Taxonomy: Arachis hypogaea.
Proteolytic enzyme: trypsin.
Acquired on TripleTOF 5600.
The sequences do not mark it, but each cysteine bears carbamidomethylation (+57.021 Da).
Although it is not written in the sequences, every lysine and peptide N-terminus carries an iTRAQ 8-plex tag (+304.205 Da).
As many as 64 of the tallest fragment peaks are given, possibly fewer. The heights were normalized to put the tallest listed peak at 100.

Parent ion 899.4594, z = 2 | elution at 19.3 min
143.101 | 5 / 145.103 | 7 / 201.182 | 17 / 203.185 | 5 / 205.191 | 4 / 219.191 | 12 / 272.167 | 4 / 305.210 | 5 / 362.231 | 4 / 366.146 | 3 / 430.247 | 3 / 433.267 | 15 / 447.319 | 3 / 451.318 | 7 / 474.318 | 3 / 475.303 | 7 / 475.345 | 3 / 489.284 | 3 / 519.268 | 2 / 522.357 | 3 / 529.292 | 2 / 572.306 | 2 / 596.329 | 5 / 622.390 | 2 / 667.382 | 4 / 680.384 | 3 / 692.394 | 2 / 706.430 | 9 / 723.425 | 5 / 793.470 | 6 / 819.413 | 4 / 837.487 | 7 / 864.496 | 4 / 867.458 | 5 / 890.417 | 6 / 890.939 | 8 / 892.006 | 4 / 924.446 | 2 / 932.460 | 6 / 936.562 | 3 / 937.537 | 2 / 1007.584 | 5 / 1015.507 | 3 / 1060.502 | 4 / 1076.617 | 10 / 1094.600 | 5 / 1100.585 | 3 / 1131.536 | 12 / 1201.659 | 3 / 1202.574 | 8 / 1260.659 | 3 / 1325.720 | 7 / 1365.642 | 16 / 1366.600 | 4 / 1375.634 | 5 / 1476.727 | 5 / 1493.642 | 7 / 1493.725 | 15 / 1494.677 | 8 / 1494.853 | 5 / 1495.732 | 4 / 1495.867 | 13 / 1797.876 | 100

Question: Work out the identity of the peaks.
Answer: y2 +PR 272.167 | y7 932.460 | y8 +Q 1060.502 | y9 +A 1131.536 | y10 +A 1202.574 | y11 +Y 1365.642 | b1 +Q 433.267 | b2 +Y 596.329 | b3 +A 667.382 | p-NH3++ 890.939 | intact tag 305.210

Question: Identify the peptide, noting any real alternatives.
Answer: QYAAQLQQMCPR, almost certain

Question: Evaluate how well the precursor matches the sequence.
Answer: Expected m/z 899.4557; deviation +4.1 ppm.

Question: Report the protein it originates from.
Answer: Peroxidase (Ahy_A01g003432, A0A445ETI3), residues 224 to 235; number of other genes with the same peptide: 1.

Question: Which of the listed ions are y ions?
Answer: y2, y7, y8, y9, y10 and y11.